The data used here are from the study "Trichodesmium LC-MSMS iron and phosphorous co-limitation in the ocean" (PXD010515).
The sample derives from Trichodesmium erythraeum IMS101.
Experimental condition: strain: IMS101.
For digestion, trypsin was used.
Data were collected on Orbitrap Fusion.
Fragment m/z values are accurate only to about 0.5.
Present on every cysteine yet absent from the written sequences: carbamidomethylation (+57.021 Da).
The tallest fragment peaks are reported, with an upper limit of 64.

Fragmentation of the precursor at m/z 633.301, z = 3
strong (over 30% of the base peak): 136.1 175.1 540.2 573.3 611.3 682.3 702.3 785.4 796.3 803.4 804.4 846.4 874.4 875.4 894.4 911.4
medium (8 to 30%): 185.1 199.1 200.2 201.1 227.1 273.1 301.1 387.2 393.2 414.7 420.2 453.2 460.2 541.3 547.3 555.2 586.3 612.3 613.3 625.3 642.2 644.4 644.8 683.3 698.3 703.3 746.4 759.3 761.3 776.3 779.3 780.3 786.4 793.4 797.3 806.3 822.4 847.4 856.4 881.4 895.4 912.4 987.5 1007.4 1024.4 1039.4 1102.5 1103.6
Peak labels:
immonium Y 136.1
y1+ 175.1
b2-NH3+ or y3++ 227.1
y2-NH3+ 273.1
y3+ 453.2
b4+ 460.2
y4+ 540.2
y4+ iso1 541.3
b5+ 573.3
y5+ 611.3
y5+ iso1 612.3
b12++ 644.4
y6+ 682.3
y6+ iso1 683.3
b6+ 702.3
b6+ iso1 703.3
y7-NH3+ 779.3
y7-NH3+ iso1 780.3
b7-H2O+ 785.4
y7+ 796.3
y7+ iso1 797.3
b7+ 803.4
b7+ iso1 804.4
b8-H2O+ 856.4
b8+ 874.4
b8+ iso1 875.4
y8+ 911.4
y8+ iso1 912.4
b9+ 987.5
y9-NH3+ 1007.4
y9+ 1024.4
b10+ 1102.5
b10+ iso1 1103.6
Assignment: SRSELETALDNAASYDR, near certain
Modifications: none
Bonds covered: 12 of 16
Species: Trichodesmium erythraeum
Measured neutral mass: 1896.881 Da
Residues the ladder does not order: S1-E4, Y15-D16